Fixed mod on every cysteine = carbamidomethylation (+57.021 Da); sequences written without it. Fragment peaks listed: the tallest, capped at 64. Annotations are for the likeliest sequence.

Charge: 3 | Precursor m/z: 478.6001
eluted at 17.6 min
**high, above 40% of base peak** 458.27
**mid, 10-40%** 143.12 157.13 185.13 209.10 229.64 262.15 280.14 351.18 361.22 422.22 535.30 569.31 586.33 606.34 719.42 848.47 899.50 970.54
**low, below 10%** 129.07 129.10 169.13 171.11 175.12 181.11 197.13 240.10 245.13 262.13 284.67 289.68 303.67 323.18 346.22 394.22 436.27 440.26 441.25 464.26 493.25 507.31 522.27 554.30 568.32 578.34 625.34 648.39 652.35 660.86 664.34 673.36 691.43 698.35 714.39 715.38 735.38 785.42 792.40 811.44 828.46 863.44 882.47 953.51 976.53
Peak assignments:
* 458.27 = y4
* 606.34 = b7
* 535.30 = b6
* 157.13 = a2
* 229.64 = y4++
* 970.54 = y9
* 351.18 = internal AAAH
* 899.50 = y8
* 719.42 = b8
* 586.33 = y5
* 280.14 = internal AAH
* 848.47 = b9
* 262.15 = y2
* 361.22 = y3
* 185.13 = b2
* 569.31 = y5-NH3
* 209.10 = internal AH
* 715.38 = y6
* 175.12 = y1
* 828.46 = y7
* 464.26 = b5
* 554.30 = y10++
* 441.25 = y4-NH3
* 169.13 = internal PV-CO
* 284.67 = y5-H2O++
* 245.13 = y2-NH3
* 660.86 = y13++
* 882.47 = y8-NH3
* 507.31 = a6
* 197.13 = internal PV
* 578.34 = a7
* 953.51 = y9-NH3
* 568.32 = y5-H2O
* 436.27 = a5
* 811.44 = y7-NH3
* 698.35 = y6-NH3
* 440.26 = y4-H2O
* 181.11 = internal AH-CO
* 625.34 = y12++
* 691.43 = a8
* 303.67 = b7++
* 652.35 = y13-NH3++
* 976.53 = b10
Top candidate: LAAAHAALEQPVSR (prob. 99%)
Molecular formula: C62H104N20O19
Calculated mass: 1432.7787 Da
Share of listed intensity explained: 82%
Bonds covered: 12 of 13
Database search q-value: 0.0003
From protein: Pyruvate, phosphate dikinase (ppsA, Q1Q177)
Species: Kuenenia stuttgartiensis
Measured neutral mass: 1432.778 Da
Residues whose order the peaks leave open: none

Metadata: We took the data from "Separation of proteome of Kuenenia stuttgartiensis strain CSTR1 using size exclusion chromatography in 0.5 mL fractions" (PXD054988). The biological material was derived from Candidatus Kuenenia stuttgartensis. The sample: run type: fraction series; strain: CSTR1; material: cell extract; extract: size exclusion fraction F3 (0.5 mL); fraction: F3. enzyme=trypsin. Mass spectrometer Orbitrap Fusion, fragmentation HCD.